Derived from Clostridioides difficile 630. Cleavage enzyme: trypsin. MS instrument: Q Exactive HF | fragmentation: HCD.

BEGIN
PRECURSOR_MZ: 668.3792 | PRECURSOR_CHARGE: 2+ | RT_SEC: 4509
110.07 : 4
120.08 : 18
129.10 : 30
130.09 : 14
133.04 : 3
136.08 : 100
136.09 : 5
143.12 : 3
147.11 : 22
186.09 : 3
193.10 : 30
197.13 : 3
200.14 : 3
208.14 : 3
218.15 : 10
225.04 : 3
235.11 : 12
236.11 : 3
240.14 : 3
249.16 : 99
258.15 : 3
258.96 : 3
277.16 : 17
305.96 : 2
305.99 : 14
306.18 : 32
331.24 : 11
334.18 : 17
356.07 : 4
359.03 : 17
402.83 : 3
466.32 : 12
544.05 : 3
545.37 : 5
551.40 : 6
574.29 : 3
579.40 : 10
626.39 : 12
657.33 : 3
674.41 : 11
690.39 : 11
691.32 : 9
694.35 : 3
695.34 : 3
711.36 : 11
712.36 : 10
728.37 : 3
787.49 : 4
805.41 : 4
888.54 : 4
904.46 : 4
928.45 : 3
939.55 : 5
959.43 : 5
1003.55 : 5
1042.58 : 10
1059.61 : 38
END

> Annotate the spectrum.
136.08 imm Y | 249.16 a2 | 1059.61 y10 | 306.18 a3 | 129.10 y1-H2O | 147.11 y1 | 334.18 b3 | 277.16 b2 | 130.09 y1-NH3 | 331.24 y3 | 674.41 y6 | 218.15 y2 | 1042.58 y10-NH3 | 545.37 y5 | 787.49 y7 | 888.54 y8 | 200.14 y2-H2O

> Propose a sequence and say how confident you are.
#1 YIGNTLETIIAK - 99%